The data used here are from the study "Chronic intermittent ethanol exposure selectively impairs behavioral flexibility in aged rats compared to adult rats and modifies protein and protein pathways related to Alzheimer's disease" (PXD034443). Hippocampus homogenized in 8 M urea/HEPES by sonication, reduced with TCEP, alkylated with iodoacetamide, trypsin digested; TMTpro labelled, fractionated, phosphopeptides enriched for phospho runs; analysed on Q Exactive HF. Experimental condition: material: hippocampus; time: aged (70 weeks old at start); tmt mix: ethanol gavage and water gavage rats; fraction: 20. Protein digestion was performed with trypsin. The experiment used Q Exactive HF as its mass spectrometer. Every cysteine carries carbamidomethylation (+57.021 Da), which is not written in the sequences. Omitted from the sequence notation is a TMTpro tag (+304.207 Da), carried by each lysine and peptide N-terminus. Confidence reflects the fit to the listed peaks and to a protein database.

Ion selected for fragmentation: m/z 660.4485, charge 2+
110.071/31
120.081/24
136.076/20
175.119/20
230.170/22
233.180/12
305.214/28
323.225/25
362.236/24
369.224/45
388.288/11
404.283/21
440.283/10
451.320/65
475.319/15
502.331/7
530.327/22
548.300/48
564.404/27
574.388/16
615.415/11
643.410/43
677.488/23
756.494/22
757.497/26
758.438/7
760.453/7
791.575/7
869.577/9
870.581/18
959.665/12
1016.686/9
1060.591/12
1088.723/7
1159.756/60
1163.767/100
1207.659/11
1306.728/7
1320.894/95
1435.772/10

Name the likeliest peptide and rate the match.
* GPALLIK, 98%

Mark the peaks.
mz,ion
451.320,y1+
643.410,b4+
305.214,cleaved tag
564.404,y2+
362.236,b1+
677.488,y3+
530.327,b3+
756.494,b5+
615.415,a4+
869.577,b6+
502.331,a3+

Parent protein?
Sterile alpha motif domain containing 9 like (Samd9l, A0A8I6AKY8), residues 63 to 69.